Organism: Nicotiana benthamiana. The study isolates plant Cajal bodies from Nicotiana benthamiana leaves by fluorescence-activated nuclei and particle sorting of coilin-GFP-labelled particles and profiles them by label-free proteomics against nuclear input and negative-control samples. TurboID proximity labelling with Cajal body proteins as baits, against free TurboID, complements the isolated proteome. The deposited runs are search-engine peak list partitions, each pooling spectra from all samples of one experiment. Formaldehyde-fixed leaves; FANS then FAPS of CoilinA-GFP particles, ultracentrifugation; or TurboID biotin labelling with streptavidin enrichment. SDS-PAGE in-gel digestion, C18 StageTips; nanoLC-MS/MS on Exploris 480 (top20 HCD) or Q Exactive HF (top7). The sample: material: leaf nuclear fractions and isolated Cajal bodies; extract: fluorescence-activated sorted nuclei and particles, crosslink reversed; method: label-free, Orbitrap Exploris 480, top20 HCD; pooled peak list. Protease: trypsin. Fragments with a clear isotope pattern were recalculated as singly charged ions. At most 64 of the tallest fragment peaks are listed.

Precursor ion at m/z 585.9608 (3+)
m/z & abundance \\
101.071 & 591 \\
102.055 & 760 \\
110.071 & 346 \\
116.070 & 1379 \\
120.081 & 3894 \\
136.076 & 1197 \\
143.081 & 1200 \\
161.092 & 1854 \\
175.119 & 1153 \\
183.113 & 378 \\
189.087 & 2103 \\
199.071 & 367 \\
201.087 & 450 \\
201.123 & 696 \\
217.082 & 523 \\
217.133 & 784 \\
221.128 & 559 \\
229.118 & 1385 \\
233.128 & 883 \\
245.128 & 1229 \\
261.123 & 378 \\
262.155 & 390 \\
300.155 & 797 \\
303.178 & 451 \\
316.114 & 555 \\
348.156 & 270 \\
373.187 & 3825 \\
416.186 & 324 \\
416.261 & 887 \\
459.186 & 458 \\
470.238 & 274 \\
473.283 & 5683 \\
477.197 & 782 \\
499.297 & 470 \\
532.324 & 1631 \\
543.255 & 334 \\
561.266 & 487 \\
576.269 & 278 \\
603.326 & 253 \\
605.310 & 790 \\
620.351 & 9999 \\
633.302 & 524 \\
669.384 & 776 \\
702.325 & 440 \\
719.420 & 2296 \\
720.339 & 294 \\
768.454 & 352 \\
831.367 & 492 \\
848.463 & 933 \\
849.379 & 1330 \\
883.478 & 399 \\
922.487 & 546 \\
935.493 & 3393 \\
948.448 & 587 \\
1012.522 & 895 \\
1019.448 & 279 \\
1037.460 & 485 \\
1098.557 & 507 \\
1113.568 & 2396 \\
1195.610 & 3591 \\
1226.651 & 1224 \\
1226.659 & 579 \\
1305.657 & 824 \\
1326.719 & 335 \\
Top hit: STPFQPYSEVFGLQR (confidence 99%)
PTMs: none; Formula: C81H118N20O24; Calculated mass: 1754.8628 Da; Intensity explained: 73%; Cleavages seen: 11 of 14; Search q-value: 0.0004; Observed mass: 1754.861 Da; Residues whose order the peaks leave open: S1-T2, P3-Q5
Peak annotations:
imm. Q 101.071
imm. E 102.055
imm. F 120.081
imm. Y 136.076
a2 161.092
y1 175.119
b2 189.087
internal SE-H2O 199.071
internal EV-CO 201.123
internal SE 217.082
internal PF-CO 217.133
internal EV 229.118
internal PY-CO 233.128
internal PF 245.128
internal PY 261.123
y2 303.178
internal PYS 348.156
internal PFQ 373.187
y3 416.261
internal PFQP 470.238
y4 473.283
internal PYSE 477.197
b5-H2O 543.255
b5 561.266
internal PYSEV 576.269
y5-NH3 603.326
y5 620.351
internal PFQPY 633.302
y6 719.420
internal PFQPYS 720.339
y7 848.463
y8 935.493
b9-H2O 1019.448
b9 1037.460
y9 1098.557
y10 1195.610
y11-H2O 1305.657